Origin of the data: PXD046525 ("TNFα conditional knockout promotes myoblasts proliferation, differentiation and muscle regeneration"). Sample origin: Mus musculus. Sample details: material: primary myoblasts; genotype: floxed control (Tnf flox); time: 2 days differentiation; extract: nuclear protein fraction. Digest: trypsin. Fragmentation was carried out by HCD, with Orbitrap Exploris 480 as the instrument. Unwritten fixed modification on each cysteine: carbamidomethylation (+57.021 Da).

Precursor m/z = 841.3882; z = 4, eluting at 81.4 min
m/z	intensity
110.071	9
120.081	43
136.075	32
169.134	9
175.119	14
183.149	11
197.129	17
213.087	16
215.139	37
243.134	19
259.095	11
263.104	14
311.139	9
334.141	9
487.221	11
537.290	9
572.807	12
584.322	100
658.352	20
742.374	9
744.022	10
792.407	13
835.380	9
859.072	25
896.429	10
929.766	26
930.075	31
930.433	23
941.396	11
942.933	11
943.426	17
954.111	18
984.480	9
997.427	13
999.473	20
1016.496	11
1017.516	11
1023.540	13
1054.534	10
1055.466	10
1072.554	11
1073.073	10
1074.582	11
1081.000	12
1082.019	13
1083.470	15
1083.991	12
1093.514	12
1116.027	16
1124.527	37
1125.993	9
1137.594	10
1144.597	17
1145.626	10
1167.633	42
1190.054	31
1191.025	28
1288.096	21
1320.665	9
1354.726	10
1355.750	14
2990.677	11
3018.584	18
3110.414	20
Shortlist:
1) ELFDAPDPVMSYLCCQYHIHEVPVGTER (probable, 90%)
Modified residues: only the fixed ones
Mass error: +0.9 ppm
Intensity explained: 36%
Backbone bonds with an ion: 11 of 27
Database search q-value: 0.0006
From protein: Structural maintenance of chromosomes protein 5 (Smc5, Q8CG46)
Residues: 568-595
Species: Mus musculus
Precursor neutral mass: 3361.524 Da
Order not fixed by the main ion series: E1-L2, F3-A5, P6-D7, P8-V9, C14-I19, H20-V22, P23-E27
Labelled peaks:
110.071	9	immonium H
120.081	43	immonium F
136.075	32	immonium Y
169.134	9	?
175.119	14	y1
183.149	11	?
197.129	17	?
213.087	16	?
215.139	37	a2
243.134	19	b2
259.095	11	?
263.104	14	?
311.139	9	?
334.141	9	int FDA
487.221	11	b4-H2O
537.290	9	?
572.807	12	?
584.322	100	?
658.352	20	y6
742.374	9	?
744.022	10	?
792.407	13	?
835.380	9	?
859.072	25	y21+++
896.429	10	?
929.766	26	y23+++
930.075	31	?
930.433	23	?
941.396	11	?
942.933	11	y15++
943.426	17	?
954.111	18	?
984.480	9	b9
997.427	13	?
999.473	20	y16++
1016.496	11	?
1017.516	11	?
1023.540	13	y9
1054.534	10	?
1055.466	10	?
1072.554	11	?
1073.073	10	?
1074.582	11	?
1081.000	12	y17++
1082.019	13	?
1083.470	15	?
1083.991	12	?
1093.514	12	?
1116.027	16	?
1124.527	37	y18++
1125.993	9	?
1137.594	10	?
1144.597	17	?
1145.626	10	?
1167.633	42	?
1190.054	31	y19++
1191.025	28	?
1288.096	21	y21++
1320.665	9	?
1354.726	10	?
1355.750	14	?
2990.677	11	?
3018.584	18	?
3110.414	20	?